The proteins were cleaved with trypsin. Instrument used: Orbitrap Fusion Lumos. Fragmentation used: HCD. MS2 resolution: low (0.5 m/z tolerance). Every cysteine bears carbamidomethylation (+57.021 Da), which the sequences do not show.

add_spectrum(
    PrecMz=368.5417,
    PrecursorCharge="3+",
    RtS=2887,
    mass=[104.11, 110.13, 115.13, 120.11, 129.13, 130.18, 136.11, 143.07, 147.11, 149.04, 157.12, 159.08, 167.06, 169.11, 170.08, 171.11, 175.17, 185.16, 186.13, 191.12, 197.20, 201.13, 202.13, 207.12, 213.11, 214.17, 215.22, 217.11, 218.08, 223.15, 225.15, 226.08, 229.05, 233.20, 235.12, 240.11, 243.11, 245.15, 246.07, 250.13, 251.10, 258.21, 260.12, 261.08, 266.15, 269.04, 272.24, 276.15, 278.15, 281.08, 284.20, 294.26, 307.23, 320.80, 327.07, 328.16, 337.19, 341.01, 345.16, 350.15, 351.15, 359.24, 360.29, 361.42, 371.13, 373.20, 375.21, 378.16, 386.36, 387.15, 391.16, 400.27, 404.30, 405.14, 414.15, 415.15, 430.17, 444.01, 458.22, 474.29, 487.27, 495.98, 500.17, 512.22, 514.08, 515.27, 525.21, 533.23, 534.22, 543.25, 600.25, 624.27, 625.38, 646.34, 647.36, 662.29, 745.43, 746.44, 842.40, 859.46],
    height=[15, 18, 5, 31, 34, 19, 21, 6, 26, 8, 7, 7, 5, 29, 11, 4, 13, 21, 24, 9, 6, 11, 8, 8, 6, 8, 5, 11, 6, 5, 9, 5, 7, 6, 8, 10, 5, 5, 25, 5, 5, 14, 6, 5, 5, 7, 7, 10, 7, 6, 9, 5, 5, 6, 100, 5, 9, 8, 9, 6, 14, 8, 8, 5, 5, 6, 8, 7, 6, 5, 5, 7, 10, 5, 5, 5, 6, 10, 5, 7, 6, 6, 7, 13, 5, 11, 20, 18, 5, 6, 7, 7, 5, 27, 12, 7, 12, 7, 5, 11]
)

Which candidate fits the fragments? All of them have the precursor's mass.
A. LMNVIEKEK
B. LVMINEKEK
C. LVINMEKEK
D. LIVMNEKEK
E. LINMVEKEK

Chosen: A (LMNVIEKEK). Matched ions (b and y): 15 for A, 9 for B, 8 for C, 8 for D and 8 for E.

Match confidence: 99%
Peak annotations:
104.11 → imm M
129.13 → y1-H2O
147.11 → y1
217.11 → a2
245.15 → b2
258.21 → y4-H2O++ or y2-H2O
276.15 → y2
351.15 → b6++
359.24 → b3
373.20 → y6++
404.30 → y3
458.22 → b4
515.27 → y4-H2O
533.23 → y4
534.22 → y4 iso1
646.34 → y5
647.36 → y5 iso1
745.43 → y6
746.44 → y6 iso1
859.46 → y7